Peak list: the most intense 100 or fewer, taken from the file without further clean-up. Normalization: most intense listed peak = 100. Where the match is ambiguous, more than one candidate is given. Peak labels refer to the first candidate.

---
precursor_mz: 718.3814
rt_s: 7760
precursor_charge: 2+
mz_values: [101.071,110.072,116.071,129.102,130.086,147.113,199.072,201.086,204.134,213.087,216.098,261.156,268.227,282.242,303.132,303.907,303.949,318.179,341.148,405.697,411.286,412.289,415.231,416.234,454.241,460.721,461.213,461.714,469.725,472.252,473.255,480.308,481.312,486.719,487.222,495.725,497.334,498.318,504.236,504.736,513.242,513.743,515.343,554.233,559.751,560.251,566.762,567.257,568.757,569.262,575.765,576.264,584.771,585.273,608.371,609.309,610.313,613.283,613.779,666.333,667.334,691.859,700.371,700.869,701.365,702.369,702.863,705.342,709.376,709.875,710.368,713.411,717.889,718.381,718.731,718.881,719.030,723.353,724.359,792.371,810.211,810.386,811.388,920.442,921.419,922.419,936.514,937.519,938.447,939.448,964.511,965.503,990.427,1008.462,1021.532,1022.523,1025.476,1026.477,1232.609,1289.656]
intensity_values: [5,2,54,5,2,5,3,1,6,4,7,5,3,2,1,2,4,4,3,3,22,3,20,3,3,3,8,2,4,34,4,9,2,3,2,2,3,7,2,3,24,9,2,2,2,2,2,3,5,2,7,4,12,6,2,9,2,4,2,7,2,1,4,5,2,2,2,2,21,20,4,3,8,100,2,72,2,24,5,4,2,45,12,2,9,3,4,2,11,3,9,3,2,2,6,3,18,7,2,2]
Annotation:
  147.113 y1 +K
  204.134 y2 +G
  261.156 y3 +G
  318.179 y4 +G
  415.231 y5 +P
  1021.532 b10
  1232.609 b13 +PGG
  1289.656 b14 +G
  129.102 y1-18
  130.086 y1-17
  709.376 prec-18^2
  718.381 prec^2
  416.234 y5 13C
  709.875 prec-18^2 13C
  718.881 prec^2 13C
Peptide matches: {"ARTPGPAPLC(+57.02)PGGGK": 0.90}
Modified residues: carbamidomethylation on C10 | Formula: C61H102N20O18S | Error: +5.6 ppm | Intensity explained: 34% | Cleavages seen: 5 of 14 | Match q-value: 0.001 | Observed mass: 1434.748 Da | Order not fixed by the main ion series: A1-C10

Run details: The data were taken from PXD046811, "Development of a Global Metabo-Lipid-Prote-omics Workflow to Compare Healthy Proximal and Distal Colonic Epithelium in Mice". The sample derives from Mus musculus. Conditions of this sample: genotype: wild type; health: healthy. Proteolysis: trypsin. Instrument: Q Exactive HF-X (fragmentation by HCD).